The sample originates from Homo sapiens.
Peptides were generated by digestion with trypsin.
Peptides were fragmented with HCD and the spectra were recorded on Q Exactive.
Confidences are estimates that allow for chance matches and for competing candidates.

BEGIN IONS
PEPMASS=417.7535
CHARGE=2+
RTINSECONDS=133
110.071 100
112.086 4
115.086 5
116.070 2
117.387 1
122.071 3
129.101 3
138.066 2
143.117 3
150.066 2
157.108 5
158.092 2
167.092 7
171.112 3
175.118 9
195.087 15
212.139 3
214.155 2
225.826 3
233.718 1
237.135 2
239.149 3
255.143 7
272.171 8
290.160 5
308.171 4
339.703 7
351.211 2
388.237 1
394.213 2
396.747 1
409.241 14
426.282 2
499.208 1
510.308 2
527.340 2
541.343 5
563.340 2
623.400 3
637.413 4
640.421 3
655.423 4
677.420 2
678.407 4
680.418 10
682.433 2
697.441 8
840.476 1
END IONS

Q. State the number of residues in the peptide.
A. Its length is 7 residues.

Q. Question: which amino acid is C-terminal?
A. It is arginine (R).

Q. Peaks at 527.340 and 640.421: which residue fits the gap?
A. gap=113.081; residue=leucine or isoleucine (L/I); residue mass=113.084

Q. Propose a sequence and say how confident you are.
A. HGLVRPR
ID confidence: firm, 98%

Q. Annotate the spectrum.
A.
y1 175.12
y2 272.17
y4 527.34
y5 640.42
y6 697.44
b2 195.09
b3 308.17
b5 563.34
y1-H2O 157.11
y1-NH3 158.09
y2-NH3 255.14
y4-NH3 510.31
y5-NH3 623.40
y6-NH3 680.42
b3-H2O 290.16
a2 167.09
precursor-NH3^2 409.24
internal GL-CO 143.12
internal GL 171.11
internal GLVR 426.28
Imm-H 110.07
Imm-R-NH3 112.09

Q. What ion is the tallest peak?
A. For m/z 110.071, the assignment is Imm-H: the immonium ion of histidine.